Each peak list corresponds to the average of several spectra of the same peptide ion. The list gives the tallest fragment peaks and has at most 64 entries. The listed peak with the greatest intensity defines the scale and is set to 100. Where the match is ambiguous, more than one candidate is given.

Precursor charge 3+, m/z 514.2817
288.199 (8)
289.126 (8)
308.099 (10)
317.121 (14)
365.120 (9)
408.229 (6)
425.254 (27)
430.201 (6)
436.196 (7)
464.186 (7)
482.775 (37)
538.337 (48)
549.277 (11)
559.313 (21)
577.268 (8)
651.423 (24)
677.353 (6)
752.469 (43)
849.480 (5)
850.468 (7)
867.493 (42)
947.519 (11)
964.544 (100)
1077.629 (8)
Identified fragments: 288.199 = y2+ +LR | 425.254 = y3+ +H | 538.337 = y4+ +L | 651.423 = y5+ +L | 752.469 = y6+ +T | 867.493 = y7+ +D | 964.544 = y8+ +P | 482.775 = y8++ | 1077.629 = y9+ +L | 308.099 = b2+ +FC(cam) | 365.120 = b3+ +G | 464.186 = b4+ +V | 577.268 = b5+ +L | 408.229 = y3-NH3+ | 849.480 = y7-H2O+ | 850.468 = y7-NH3+ | 947.519 = y8-NH3+ | 436.196 = a4+ | 549.277 = a5+ | 317.121 = int(C(cam)GV) | 430.201 = int(C(cam)GVL) | 677.353 = int(PDTLLH)
Sequences that fit:
- FC(cam)GVLPDTLLHLR, probability 0.99
PTMs: carbamidomethylation on C2
Chemical formula: C70H113N19O18S
Cleavages seen: 10 of 12

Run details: The sample originates from Zea mays. Precursor fragmentation: CID.